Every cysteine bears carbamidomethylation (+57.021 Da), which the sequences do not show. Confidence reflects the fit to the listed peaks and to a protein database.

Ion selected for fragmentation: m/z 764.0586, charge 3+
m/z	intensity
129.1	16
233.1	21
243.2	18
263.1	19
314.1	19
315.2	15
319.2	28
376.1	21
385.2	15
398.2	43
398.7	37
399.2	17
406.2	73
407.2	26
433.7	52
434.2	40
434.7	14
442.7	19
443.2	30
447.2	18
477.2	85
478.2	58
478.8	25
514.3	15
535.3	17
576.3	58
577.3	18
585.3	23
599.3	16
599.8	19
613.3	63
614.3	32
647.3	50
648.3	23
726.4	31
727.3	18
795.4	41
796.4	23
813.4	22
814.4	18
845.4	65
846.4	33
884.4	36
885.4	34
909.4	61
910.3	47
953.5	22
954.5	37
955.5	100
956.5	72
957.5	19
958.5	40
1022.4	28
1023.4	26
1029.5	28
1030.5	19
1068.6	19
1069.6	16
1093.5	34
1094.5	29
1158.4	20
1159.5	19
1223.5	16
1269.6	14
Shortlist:
1. KQADAVLSAALEAIM(ox)DAVASGDK [high]
PTMs: oxidation on M15 | Calculated mass: 2289.1522 Da | Precursor error: +0.8 ppm | Explained intensity: 52% | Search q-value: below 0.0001
Annotation: 319.2 = y3; 406.2 = y4; 477.2 = y5; 576.3 = y6; 647.3 = y7; 909.4 = y9; 1022.4 = y10; 1093.5 = y11; 443.2 = b4; 514.3 = b5; 613.3 = b6; 726.4 = b7; 813.4 = b8; 884.4 = b9; 442.7 = b9^2; 955.5 = b10; 1068.6 = b11; 535.3 = b11^2; 599.8 = b12^2; 795.4 = b8-H2O; 585.3 = a6; 129.1 = y1-H2O or b2^2; 577.3 = y6 13C; 614.3 = b6 13C; 648.3 = y7 13C; 727.3 = b7 13C; 956.5 = b10 13C; 1094.5 = y11 13C

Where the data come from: Source species: Trichodesmium erythraeum IMS101. Recorded for this sample: strain: IMS101. The protein sample was treated with trypsin for digestion. Acquired on Orbitrap Fusion. The fragment scans are low resolution (about ±0.5 m/z).